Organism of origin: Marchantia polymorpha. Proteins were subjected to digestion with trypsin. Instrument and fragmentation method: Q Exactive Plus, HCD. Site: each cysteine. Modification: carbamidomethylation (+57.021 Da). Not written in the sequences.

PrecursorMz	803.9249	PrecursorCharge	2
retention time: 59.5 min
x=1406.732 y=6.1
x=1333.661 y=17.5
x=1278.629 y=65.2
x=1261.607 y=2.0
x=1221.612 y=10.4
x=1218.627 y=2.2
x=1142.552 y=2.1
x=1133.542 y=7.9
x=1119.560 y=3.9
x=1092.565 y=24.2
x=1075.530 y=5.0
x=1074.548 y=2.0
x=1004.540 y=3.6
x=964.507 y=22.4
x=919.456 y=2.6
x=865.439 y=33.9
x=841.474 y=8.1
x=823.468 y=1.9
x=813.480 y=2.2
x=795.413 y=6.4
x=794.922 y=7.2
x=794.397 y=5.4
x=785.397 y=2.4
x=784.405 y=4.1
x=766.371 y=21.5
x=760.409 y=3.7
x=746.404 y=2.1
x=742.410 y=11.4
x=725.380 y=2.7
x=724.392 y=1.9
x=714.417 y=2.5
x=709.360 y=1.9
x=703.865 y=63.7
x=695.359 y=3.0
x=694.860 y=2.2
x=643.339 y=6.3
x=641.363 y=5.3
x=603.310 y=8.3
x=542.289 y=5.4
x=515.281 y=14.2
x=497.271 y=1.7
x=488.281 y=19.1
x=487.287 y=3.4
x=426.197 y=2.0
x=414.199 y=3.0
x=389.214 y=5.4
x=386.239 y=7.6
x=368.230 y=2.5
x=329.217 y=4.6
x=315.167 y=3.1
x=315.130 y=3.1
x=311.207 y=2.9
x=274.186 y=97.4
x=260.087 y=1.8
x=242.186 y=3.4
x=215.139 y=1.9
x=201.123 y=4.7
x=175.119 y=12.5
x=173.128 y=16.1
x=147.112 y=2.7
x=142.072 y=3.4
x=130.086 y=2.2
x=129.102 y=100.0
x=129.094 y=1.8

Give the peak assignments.
y1 (175.119), y2 (274.186), y3 (389.214), y4 (488.281), y5 (603.310), y6 (766.371), y7 (865.439), y8 (964.507), y9 (1092.565), y10 (1221.612), y11 (1278.629), y12 (1406.732), y12^2 (703.865), y13^2 (760.409), b2 (201.123), b3 (329.217), b4 (386.239), b5 (515.281), b6 (643.339), b7 (742.410), b8 (841.474), b9 (1004.540), b10 (1119.560), b11 (1218.627), b12 (1333.661), y9-H2O (1074.548), y9-NH3 (1075.530), y11-NH3 (1261.607), y12-H2O^2 (694.860), y12-NH3^2 (695.359), b3-H2O (311.207), b4-H2O (368.230), b5-H2O (497.271), b7-H2O (724.392), b7-NH3 (725.380), b8-H2O (823.468), a2 (173.128), a5 (487.287), a7 (714.417), a8 (813.480), precursor-H2O^2 (794.922), precursor-NH3^2 (795.413), int. LK (242.186), int. GEQ (315.130), int. KGE (315.167), int. GEQV (414.199)

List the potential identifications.
SLKGEQVVYDVDVR 0.99

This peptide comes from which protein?
Enhancer of mRNA-decapping protein 4 C-terminal domain-containing protein (AXG93_4421s1190, A0A176WFF4), residues 285 to 298; it is shared, with other genes numbering 1.

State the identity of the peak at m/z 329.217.
The peak at m/z 329.217 comes from b3, that is, the first 3 residues (SLK), charge 1+.